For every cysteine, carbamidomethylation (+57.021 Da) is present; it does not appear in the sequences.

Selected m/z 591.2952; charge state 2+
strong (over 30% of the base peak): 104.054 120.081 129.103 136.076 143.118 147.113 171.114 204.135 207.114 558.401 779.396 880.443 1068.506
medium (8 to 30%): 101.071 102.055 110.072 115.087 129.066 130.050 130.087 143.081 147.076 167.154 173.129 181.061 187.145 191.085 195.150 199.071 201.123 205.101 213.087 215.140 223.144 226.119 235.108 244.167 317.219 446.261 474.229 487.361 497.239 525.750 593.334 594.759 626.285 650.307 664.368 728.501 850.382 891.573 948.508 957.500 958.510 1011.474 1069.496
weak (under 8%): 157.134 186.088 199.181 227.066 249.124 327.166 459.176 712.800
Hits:
* LGMTDAFELGK, very likely
Molecular formula: C52H84N12O17S
Calculated monoisotopic mass: 1180.5798 Da
Precursor error: -3.4 ppm
Share of listed intensity explained: 47%
Species: Homo sapiens
Labelled peaks: 102.06 -> imm(E) | 104.05 -> imm(M) | 120.08 -> imm(F) | 129.10 -> y1-H2O | 130.09 -> y1-NH3 | 143.12 -> a2 | 147.11 -> y1 | 171.11 -> b2 | 204.14 -> y2 | 317.22 -> y3 | 446.26 -> y4 | 497.24 -> y9-H2O++ | 525.75 -> y10-H2O++ | 593.33 -> y5 | 664.37 -> y6 | 779.40 -> y7 | 880.44 -> y8 | 1011.47 -> y9 | 1068.51 -> y10

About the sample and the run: Sampled organism(s): Homo sapiens. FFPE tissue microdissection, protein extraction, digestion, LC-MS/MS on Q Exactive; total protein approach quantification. The data were collected using HCD fragmentation.